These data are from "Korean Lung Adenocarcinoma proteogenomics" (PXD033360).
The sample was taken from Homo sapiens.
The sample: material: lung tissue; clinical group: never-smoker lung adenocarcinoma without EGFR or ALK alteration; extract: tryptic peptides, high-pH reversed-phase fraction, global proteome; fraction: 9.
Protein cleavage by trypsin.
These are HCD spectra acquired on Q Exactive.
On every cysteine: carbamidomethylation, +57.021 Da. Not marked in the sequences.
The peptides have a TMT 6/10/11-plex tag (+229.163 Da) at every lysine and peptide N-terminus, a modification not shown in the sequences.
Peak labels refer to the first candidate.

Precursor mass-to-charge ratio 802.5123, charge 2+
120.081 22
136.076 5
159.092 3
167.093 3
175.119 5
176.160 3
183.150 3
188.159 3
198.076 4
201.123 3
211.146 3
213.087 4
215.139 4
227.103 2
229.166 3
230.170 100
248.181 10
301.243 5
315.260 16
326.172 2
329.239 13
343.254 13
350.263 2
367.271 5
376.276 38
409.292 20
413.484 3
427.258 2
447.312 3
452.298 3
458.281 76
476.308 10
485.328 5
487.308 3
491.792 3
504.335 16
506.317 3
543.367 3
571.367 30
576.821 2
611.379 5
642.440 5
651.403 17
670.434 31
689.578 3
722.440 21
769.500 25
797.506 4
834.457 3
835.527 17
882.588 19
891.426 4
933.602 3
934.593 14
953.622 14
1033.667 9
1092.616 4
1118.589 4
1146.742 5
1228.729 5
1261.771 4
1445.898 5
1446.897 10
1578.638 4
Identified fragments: 376.276 = y1 | 504.335 = y2 | 651.403 = y3 | 722.440 = y4 | 835.527 = y5 | 934.593 = y6 | 1033.667 = y7 | 1146.742 = y8 | 1261.771 = y9 | 343.254 = b1 | 458.281 = b2 | 571.367 = b3 | 670.434 = b4 | 769.500 = b5 | 882.588 = b6 | 953.622 = b7 | 487.308 = y2-NH3 | 315.260 = a1 | 543.367 = a3 | 642.440 = a4 | 427.258 = int(DIVV) | 120.081 = Imm-F | 230.170 = whole tag
Candidate: IDIVVLAFQK
Est. probability: 0.99
Mods: only the fixed ones; Elemental formula: C71[13C]8H132N14[15N]2O18; Bonds covered: 9 of 9; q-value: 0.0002; Protein: T-cell surface glycoprotein CD4 (CD4, P01730); Measured neutral mass: 1603.010 Da; Residues the ladder does not order: none